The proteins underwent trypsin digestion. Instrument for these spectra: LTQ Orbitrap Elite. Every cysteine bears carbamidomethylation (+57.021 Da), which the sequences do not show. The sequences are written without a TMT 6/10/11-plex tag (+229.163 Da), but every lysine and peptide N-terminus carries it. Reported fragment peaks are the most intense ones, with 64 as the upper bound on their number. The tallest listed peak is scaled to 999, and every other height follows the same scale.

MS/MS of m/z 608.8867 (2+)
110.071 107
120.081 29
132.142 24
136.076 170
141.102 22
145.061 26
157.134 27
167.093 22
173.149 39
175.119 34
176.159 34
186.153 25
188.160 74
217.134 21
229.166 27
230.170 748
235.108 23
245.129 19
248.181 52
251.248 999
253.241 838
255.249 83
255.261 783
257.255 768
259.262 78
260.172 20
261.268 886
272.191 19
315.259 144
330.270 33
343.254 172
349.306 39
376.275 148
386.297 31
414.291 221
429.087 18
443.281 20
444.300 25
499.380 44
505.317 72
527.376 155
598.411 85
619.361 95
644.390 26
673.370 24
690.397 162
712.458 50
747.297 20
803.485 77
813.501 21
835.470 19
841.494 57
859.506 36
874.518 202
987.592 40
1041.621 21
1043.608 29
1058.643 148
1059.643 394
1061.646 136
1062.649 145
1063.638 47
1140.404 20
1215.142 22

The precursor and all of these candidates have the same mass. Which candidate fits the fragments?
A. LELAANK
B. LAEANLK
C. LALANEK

C.

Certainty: 99%
Peak annotations: 230.170 whole tag, 315.259 a(1)+, 343.254 b(1)+, 376.275 y(1)+, 386.297 a(2)+, 414.291 b(2)+, 499.380 a(3)+, 505.317 y(2)+, 527.376 b(3)+, 598.411 b(4)+, 619.361 y(3)+, 673.370 y(4)-NH3+, 690.397 y(4)+, 712.458 b(5)+, 803.485 y(5)+, 813.501 a(6)+, 841.494 b(6)+, 874.518 y(6)+